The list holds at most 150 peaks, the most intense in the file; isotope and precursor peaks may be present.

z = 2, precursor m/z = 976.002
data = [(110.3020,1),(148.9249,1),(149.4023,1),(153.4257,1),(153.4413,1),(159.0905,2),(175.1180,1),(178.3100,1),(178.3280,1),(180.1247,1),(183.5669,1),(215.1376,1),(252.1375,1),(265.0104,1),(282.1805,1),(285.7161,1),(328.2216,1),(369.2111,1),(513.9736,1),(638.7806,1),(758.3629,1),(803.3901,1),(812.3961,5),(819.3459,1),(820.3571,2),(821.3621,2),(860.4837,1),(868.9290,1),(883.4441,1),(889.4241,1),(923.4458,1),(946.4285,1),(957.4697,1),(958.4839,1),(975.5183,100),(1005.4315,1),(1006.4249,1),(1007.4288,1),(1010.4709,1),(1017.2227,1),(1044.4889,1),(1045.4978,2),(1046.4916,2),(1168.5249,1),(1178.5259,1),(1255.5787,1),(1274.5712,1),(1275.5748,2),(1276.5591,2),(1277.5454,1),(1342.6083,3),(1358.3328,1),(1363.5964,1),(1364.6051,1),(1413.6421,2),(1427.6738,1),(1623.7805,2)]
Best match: TLLPLASSSASTSGGTASAGSK
Reliability: probable, 90%
Elemental formula: C80H139N23O33
Calculated monoisotopic mass: 1949.9906 Da
Share of listed intensity explained: 14%
Bonds covered: 8 of 21
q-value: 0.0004
From protein: BY PROTMAP: gi|342319618|gb|EGU11565.1| Proteophosphoglycan ppg4 [Rhodotorula glutinis ATCC 204091] (FGENESH: predicted gene_6.114, A0A0K3CJJ5)
Residues: 10-31
Taxon: Rhodotorula toruloides
Measured neutral mass: 1949.989 Da
Order not shown by the fragments: T1-L2, P4-L5, S9-A10, T12-K22
Ions assigned: 215.1376 b2, 282.1805 int. PLA, 328.2216 b3, 369.2111 int. PLAS, 803.3901 y19-H2O 2+, 812.3961 y19 2+, 868.9290 y20 2+, 923.4458 y11, 1010.4709 y12, 1168.5249 y14, 1255.5787 y15, 1342.6083 y16, 1413.6421 y17, 1623.7805 y19

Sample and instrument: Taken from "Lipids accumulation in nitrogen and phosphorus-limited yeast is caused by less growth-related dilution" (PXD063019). Species in the dataset: Yarrowia lipolytica and Rhodotorula toruloides. Enzyme: trypsin. How were the ions fragmented? By HCD.